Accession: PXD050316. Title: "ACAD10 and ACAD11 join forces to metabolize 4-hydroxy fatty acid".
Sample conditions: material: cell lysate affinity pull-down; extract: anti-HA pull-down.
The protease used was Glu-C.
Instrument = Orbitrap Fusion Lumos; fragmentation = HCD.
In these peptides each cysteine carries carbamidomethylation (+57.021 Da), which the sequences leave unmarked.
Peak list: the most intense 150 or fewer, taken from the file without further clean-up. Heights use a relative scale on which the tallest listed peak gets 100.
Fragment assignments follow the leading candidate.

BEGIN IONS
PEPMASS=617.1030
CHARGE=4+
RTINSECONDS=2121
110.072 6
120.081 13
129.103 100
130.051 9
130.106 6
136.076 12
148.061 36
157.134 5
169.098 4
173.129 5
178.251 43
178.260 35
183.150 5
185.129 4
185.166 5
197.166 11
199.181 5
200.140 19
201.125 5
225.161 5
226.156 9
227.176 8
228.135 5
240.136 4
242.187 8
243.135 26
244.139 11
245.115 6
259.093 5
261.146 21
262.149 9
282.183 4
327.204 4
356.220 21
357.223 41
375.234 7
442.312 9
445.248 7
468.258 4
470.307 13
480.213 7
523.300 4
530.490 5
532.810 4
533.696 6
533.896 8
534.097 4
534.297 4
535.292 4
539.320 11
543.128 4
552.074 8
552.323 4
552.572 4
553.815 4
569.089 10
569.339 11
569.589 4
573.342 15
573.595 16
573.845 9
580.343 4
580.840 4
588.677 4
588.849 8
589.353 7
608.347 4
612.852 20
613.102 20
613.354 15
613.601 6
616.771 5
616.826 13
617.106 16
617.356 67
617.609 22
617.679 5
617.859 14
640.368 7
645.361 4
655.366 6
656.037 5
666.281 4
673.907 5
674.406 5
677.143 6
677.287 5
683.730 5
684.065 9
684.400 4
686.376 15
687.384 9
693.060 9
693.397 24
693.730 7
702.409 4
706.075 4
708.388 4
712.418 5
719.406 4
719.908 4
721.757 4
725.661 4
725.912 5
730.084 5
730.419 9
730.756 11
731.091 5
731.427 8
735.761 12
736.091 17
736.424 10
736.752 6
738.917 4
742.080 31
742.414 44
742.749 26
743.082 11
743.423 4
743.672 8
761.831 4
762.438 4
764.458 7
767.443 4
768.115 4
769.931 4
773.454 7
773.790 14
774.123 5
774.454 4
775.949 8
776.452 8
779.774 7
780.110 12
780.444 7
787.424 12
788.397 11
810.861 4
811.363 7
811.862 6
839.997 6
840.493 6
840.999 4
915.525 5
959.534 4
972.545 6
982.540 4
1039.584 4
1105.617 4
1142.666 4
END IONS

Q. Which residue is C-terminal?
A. Glutamate (E)

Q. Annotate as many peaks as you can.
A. y1 (148.061) | y2 (261.146) | y6 (686.376) | y7 (787.424) | y8 (915.525) | y12^2 (645.361) | y19^3 (742.080) | y20^3 (779.774) | b2 (242.187) | b9^2 (588.849) | b11^2 (673.907) | b12^2 (702.409) | b13^2 (775.949) | b14^2 (839.997) | b19^3 (735.761) | b20^3 (773.454) | y1-H2O (130.051) | y2-H2O (243.135) | b2-NH3 (225.161) | b8-H2O^2 (523.300) | b9-NH3^2 (580.343) | b13-NH3^2 (767.443) | p-NH3^4 (612.852) | p^4 (617.106) | int GLG (228.135) | int KTP (327.204) | int PKEAI (539.320) | int PRYYK (708.388) | imm F (120.081) | imm Y (136.076) | y2 isotope (262.149) | b9-NH3^2 isotope (580.840) | b9^2 isotope (589.353) | p-NH3^4 isotope (613.102) | p-NH3^4 2nd isotope (613.354) | p-NH3^4 3rd isotope (613.601) | b11^2 isotope (674.406) | y6 isotope (687.384) | b19^3 isotope (736.091) | b19^3 2nd isotope (736.424) | b19^3 3rd isotope (736.752) | y19^3 isotope (742.414) | y19^3 2nd isotope (742.749) | y19^3 3rd isotope (743.082) | b20^3 isotope (773.790) | b20^3 2nd isotope (774.123) | b20^3 3rd isotope (774.454) | b13^2 isotope (776.452) | y20^3 isotope (780.110) | y20^3 2nd isotope (780.444) | b14^2 isotope (840.493) | b14^2 2nd isotope (840.999)

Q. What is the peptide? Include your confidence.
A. KLPRYYKNIGLGFKTPKEAIE
Reliability: almost certain
Other possibilities: none in contention

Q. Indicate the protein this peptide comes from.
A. Small ribosomal subunit protein uS17 (RPS11, P62280), residues 32 to 52.

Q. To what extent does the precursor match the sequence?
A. The theoretical value, m/z 617.1033, yields a relative error of -0.5 ppm.